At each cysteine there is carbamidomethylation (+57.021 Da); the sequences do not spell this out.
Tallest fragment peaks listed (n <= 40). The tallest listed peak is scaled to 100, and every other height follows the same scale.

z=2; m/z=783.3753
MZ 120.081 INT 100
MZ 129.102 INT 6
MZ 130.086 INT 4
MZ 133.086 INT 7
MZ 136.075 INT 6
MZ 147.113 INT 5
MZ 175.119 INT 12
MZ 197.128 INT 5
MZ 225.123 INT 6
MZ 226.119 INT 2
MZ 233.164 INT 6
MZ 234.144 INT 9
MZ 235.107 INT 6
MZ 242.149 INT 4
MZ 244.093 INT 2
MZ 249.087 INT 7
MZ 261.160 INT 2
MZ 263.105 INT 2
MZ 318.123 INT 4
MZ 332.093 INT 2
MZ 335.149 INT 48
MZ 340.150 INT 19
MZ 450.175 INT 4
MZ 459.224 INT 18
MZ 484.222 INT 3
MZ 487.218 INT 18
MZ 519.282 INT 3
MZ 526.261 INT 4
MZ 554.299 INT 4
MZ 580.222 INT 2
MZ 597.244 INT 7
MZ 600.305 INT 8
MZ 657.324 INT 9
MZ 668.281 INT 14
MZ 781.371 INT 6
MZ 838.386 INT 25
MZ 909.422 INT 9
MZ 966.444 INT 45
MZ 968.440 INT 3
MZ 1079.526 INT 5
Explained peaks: 120.08 immonium F, 335.15 y2, 966.44 y9, 838.39 y7, 340.15 b3, 487.22 b4, 459.22 a4, 668.28 y5, 175.12 y1, 657.32 b6, 909.42 y8, 600.31 b5, 597.24 y4, 233.16 int. FL-CO, 235.11 int. DF-CO, 781.37 y6, 225.12 b2, 197.13 a2, 1079.53 y10, 450.18 y3, 242.15 int. LGA, 318.12 y2-NH3, 263.11 int. DF, 580.22 y4-NH3, 261.16 int. FL
Match: (pyro)-QLDFLGAGLAFDCR
Assignment confidence: 0.99
Mods: cyclisation to pyroglutamate on the N-terminus
Elemental formula: C70H104N18O21S
Calculated monoisotopic mass: 1564.7344 Da
Error: +1.0 ppm
Share of listed intensity explained: 85%
Bond coverage: 12 of 13
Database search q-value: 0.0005
Measured neutral mass: 1564.736 Da
Residues the ladder does not order: Q1-L2

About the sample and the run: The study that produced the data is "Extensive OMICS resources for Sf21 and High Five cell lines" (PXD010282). Organisms in this study: Spodoptera frugiperda and Trichoplusia ni. Recorded for this sample: strain: Sf21; material: cells; extract: tryptic peptides, high pH reversed-phase prefractionated; method: MaxQuant Andromeda peak list, HCD FTMS. Digestion enzyme: trypsin. The software merged each recognised isotope cluster into one peak at charge 1.